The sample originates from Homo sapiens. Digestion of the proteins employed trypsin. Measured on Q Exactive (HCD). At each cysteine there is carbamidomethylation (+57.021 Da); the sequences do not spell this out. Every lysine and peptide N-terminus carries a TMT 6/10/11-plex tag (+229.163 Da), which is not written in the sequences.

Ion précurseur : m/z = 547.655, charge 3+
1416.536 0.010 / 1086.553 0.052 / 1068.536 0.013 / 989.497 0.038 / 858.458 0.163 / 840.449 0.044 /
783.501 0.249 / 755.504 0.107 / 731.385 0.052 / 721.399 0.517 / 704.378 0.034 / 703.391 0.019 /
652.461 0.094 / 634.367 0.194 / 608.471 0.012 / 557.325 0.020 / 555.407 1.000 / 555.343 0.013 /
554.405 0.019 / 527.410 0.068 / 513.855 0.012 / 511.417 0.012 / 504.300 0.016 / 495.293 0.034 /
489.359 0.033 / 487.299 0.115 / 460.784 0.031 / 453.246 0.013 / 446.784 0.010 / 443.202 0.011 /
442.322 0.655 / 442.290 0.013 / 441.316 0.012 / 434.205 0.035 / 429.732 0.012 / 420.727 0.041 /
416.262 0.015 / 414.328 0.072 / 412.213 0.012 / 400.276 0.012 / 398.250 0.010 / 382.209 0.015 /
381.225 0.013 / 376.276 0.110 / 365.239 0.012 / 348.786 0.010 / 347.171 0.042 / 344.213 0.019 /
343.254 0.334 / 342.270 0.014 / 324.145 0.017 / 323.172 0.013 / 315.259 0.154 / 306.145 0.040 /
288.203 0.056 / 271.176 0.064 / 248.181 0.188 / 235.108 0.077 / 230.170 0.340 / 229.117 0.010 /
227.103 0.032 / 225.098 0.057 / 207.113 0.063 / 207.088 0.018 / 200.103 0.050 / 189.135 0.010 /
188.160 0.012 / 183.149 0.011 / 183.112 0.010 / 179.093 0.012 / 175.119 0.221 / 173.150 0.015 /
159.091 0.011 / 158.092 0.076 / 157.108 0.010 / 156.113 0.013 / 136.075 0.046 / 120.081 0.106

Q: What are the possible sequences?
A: IVLPMHSFAQLR (99%)

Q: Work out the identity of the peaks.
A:
m/z 175.119: y1
m/z 288.203: y2
m/z 416.262: y3
m/z 487.299: y4
m/z 634.367: y5
m/z 721.399: y6
m/z 858.458: y7
m/z 429.732: y7^2+
m/z 989.497: y8
m/z 1086.553: y9
m/z 343.254: b1
m/z 442.322: b2
m/z 555.407: b3
m/z 652.461: b4
m/z 783.501: b5
m/z 460.784: b6^2+
m/z 504.300: b7^2+
m/z 157.108: y1-H2O
m/z 158.092: y1-NH3
m/z 271.176: y2-NH3
m/z 398.250: y3-H2O
m/z 703.391: y6-H2O
m/z 704.378: y6-NH3
m/z 840.449: y7-H2O
m/z 420.727: y7-H2O^2+
m/z 1068.536: y9-H2O
m/z 495.293: b7-H2O^2+
m/z 315.259: a1
m/z 414.328: a2
m/z 527.410: a3
m/z 755.504: a5
m/z 200.103: internal AQ
m/z 207.088: internal HS-H2O
m/z 207.113: internal SF-CO
m/z 225.098: internal HS
m/z 235.108: internal SF
m/z 306.145: internal SFA
m/z 347.171: internal FAQ
m/z 434.205: internal SFAQ
m/z 443.202: internal HSFA
m/z 120.081: F immonium
m/z 230.170: tag ion

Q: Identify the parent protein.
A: Trafficking protein particle complex subunit 10 (TRAPPC10, P48553), residues 578 to 589.

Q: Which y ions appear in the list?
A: y1, y2, y3, y4, y5, y6, y7, y8 and y9.

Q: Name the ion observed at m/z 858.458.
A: At m/z 858.458: y7, corresponding to the last 7 residues (HSFAQLR), charge 1+.